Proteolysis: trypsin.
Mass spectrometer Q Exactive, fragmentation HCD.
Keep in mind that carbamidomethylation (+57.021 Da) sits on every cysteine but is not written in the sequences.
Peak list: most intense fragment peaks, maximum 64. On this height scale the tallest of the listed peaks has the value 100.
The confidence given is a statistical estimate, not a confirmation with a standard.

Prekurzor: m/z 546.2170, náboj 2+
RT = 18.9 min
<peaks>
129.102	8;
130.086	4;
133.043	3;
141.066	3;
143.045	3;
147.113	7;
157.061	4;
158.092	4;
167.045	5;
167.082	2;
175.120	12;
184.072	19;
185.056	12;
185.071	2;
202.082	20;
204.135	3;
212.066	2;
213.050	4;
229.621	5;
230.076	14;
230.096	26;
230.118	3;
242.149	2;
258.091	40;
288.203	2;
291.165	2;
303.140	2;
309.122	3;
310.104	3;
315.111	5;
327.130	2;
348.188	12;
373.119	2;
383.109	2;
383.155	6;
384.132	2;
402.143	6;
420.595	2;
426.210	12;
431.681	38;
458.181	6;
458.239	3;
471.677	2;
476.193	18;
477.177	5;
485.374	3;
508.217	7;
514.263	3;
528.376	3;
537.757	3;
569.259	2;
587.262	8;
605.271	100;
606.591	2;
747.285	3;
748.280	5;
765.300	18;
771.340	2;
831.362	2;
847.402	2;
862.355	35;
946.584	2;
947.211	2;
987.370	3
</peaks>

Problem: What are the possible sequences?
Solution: NDPCPCGSGK 0.99

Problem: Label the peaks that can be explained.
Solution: 129.102 is y1-H2O; 130.086 is y1-NH3; 133.043 is immonium C(cam); 147.113 is y1; 202.082 is a2; 204.135 is y2; 212.066 is b2-H2O; 213.050 is b2-NH3; 230.076 is b2; 230.096 is internal-PC-CO; 258.091 is internal-PC; 291.165 is y3; 303.140 is y6^2; 309.122 is b3-H2O; 310.104 is b3-NH3; 315.111 is internal-PCG; 327.130 is b3; 348.188 is y4; 373.119 is internal-DPC; 383.155 is y7^2; 402.143 is internal-PCGS; 431.681 is y8^2; 508.217 is y5; 587.262 is y6-H2O; 605.271 is y6; 747.285 is y7-H2O; 748.280 is y7-NH3; 765.300 is y7; 862.355 is y8

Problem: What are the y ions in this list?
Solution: y1, y2, y3, y4, y5, y6, y7 and y8.

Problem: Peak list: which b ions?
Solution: b2 and b3.